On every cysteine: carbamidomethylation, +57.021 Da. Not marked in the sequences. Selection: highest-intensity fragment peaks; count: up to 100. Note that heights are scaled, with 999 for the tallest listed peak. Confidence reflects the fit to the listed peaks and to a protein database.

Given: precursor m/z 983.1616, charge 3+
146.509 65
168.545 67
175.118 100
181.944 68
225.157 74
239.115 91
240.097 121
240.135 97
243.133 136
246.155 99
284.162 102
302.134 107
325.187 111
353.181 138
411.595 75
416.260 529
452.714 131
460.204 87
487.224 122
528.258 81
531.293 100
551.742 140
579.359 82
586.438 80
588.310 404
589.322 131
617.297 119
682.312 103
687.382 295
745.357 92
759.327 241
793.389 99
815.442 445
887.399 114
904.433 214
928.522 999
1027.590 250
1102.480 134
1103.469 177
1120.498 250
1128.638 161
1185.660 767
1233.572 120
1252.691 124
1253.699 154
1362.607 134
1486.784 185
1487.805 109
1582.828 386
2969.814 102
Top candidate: QQIENYQSEIEVSDVGTVIQVGDGIAR
Assignment confidence: high, 99%
PTMs: none
Formula: C125H203N35O47
Error: +2.0 ppm
Share of listed intensity explained: 69%
Order not shown by the fragments: Q1-Q7, S8-E9, S13-V15, G24-I25
Peak assignments: 175.118 -> y1 +R, 246.155 -> y2 +A, 416.260 -> y4 +GI, 531.293 -> y5 +D, 588.310 -> y6 +G, 687.382 -> y7 +V, 815.442 -> y8 +Q, 928.522 -> y9 +I, 1027.590 -> y10 +V, 1128.638 -> y11 +T, 1185.660 -> y12 +G, 1486.784 -> y15 +SDV, 904.433 -> b7, 1120.498 -> b9 +SE, 1233.572 -> b10 +I, 1362.607 -> b11 +E, 239.115 -> b2-H2O, 240.097 -> b2-NH3, 353.181 -> b3-NH3, 759.327 -> b6-NH3, 887.399 -> b7-NH3, 1102.480 -> b9-H2O, 1103.469 -> b9-NH3, 243.133 -> internal-IE, 302.134 -> internal-VSD

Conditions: Proteins were digested with trypsin. Instrument used: Q Exactive HF. Fragmentation used: HCD.